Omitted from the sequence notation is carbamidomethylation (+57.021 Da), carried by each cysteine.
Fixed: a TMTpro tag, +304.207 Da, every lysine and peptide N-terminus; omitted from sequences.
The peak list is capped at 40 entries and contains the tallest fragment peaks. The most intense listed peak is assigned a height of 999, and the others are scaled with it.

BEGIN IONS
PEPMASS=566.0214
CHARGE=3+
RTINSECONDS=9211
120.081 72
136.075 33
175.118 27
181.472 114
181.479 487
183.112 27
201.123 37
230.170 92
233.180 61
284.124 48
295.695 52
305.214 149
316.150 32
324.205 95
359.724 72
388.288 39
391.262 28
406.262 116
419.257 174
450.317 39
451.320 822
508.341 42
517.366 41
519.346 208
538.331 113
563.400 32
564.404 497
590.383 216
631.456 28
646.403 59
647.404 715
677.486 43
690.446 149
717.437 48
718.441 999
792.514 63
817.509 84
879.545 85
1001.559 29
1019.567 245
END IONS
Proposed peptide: TLAGAVSDLLK (prob. 99%)
Formula: C64[13C]14H136N14[15N]4O22 | Cleavages seen: 10 of 10 | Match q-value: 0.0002
Peaks accounted for:
  718.441 b(5)
  451.320 y(1)
  647.404 b(4)
  564.404 y(2)
  1019.567 b(8)
  590.383 b(3)
  519.346 b(2)
  305.214 tag ion
  690.446 a(5)
  406.262 b(1)
  879.545 y(5)
  817.509 b(6)
  792.514 y(4)
  677.486 y(3)
  316.150 int SDL
  1001.559 b(8)-H2O

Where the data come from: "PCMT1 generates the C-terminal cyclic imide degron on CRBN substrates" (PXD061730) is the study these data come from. Species listed for the study: Homo sapiens and Mus musculus. Sample conditions: run type: fraction series; material: hippocampus; tmt channels: wild type and Crbn knockout mice (4 each); fraction: 4. The proteins had been digested by trypsin. Data were collected with HCD fragmentation on Orbitrap Eclipse.